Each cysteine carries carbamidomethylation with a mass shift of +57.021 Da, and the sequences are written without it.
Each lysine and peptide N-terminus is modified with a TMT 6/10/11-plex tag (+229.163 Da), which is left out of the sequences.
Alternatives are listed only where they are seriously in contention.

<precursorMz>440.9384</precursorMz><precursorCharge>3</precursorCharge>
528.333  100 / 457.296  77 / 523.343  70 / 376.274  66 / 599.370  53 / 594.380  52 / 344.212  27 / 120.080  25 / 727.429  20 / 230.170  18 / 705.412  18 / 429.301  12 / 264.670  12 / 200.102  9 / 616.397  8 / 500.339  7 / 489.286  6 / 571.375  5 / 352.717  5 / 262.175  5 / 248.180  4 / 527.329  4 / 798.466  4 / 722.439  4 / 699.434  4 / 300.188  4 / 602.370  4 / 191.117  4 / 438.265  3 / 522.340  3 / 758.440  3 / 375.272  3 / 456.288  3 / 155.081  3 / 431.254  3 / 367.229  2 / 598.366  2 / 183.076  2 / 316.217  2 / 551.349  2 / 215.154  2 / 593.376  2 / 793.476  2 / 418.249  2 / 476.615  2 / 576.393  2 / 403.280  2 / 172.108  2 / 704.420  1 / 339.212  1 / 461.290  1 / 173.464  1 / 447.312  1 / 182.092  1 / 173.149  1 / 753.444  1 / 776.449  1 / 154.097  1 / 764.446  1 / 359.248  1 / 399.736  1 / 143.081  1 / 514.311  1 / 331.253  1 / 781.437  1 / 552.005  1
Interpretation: NLAAQAFK [near certain]
Chemical formula: C55[13C]8H103N13[15N]2O15
Theoretical neutral mass: 1319.7967 Da
Error: -2.5 ppm
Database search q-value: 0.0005
Organism: Chaetomium thermophilum
Observed mass: 1319.793 Da
Order not fixed by the main ion series: none
Peak labels:
- 120.080: F immonium
- 143.081: internal-AA
- 172.108: internal-AQ-CO
- 200.102: internal-AQ
- 230.170: whole tag
- 262.175: y2++
- 316.217: a1
- 344.212: b1
- 359.248: y1-NH3
- 376.274: y1
- 429.301: a2
- 457.296: b2
- 500.339: a3
- 523.343: y2
- 528.333: b3
- 571.375: a4
- 594.380: y3
- 599.370: b4
- 699.434: a5
- 705.412: y4-NH3
- 722.439: y4
- 727.429: b5
- 776.449: y5-NH3
- 781.437: b6-NH3
- 793.476: y5
- 798.466: b6

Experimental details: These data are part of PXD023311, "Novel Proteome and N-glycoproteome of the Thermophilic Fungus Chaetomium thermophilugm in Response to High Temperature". This one is from Thermochaetoides thermophila. For digestion, trypsin was used. Run on Q Exactive Plus, fragmented with HCD.